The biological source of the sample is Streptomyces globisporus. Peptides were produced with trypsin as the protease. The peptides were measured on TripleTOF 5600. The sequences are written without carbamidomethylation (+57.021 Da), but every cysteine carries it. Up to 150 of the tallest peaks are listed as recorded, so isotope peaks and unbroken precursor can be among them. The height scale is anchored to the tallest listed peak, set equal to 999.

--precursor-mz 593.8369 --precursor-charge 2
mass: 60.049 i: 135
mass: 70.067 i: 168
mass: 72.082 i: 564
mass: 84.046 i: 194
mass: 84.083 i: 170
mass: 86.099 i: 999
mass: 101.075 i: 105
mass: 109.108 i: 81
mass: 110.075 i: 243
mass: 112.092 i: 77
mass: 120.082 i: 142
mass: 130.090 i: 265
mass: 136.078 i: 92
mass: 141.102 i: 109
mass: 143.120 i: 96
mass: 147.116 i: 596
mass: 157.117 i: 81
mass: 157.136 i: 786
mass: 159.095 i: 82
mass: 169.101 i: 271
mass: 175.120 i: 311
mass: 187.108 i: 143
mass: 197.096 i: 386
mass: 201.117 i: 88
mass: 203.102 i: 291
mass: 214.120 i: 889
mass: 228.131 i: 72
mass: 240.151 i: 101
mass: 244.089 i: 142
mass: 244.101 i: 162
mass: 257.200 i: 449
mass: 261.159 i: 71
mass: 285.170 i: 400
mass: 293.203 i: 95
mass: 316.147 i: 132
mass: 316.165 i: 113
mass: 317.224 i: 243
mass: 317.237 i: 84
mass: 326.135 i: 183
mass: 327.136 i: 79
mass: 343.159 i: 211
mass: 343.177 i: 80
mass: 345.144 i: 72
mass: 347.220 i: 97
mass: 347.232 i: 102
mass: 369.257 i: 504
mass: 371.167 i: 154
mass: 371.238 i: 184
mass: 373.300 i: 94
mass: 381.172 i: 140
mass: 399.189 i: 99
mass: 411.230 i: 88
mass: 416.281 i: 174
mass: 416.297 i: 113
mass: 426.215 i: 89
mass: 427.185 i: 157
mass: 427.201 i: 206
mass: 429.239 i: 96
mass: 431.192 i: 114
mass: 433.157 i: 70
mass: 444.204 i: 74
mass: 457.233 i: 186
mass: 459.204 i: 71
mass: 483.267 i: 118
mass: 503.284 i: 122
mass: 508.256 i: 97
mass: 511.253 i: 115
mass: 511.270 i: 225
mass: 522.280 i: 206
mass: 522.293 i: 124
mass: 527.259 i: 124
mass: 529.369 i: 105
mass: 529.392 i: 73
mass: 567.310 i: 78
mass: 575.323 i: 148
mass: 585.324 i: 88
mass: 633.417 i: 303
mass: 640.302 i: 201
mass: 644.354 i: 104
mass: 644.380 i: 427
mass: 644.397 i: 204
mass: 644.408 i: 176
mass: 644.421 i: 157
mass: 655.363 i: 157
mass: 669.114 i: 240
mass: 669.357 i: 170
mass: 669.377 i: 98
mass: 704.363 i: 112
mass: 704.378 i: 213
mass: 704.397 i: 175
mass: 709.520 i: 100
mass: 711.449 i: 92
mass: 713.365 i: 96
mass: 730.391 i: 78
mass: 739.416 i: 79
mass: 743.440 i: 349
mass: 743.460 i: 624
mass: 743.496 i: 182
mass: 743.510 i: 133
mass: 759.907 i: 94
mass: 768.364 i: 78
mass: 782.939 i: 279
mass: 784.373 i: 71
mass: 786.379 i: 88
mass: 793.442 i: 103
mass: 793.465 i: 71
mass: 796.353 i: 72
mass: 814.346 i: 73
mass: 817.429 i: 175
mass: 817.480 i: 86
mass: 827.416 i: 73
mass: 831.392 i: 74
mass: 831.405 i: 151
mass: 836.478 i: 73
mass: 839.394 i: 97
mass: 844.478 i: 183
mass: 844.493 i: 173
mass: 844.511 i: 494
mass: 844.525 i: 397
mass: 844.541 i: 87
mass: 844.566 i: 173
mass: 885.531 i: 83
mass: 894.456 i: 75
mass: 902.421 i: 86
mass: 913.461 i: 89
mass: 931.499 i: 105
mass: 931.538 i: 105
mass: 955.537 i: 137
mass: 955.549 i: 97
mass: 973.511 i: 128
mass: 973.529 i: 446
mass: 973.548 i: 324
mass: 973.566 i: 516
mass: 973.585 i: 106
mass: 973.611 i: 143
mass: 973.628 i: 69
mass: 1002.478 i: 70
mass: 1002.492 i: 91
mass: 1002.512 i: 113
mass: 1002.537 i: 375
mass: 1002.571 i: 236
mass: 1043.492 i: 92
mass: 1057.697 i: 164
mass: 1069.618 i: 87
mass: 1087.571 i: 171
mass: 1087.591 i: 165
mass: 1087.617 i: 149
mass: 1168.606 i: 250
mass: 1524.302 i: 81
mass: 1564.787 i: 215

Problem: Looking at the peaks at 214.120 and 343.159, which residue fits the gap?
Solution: The separation is 129.039, consistent with glutamate (E) at residue mass 129.043.

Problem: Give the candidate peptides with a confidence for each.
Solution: VNETVDIVGIK (99%)

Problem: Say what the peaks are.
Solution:
Imm-V 72.082
Imm-L/I 86.099
b2-NH3 197.096
b2 214.120
int. TVD 316.147
y3 317.224
b3-NH3 326.135
b3-NH3 iso1 327.136
b3 343.159
y4 416.281
b4-NH3 427.185
b4 444.204
y5 529.369
parent-NH3++ 585.324
b6-H2O 640.302
y6 644.397
y7 743.460
y8 844.511
y9-H2O 955.549
y9 973.548
y10 1087.591

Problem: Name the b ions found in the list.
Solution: b2, b3 and b4.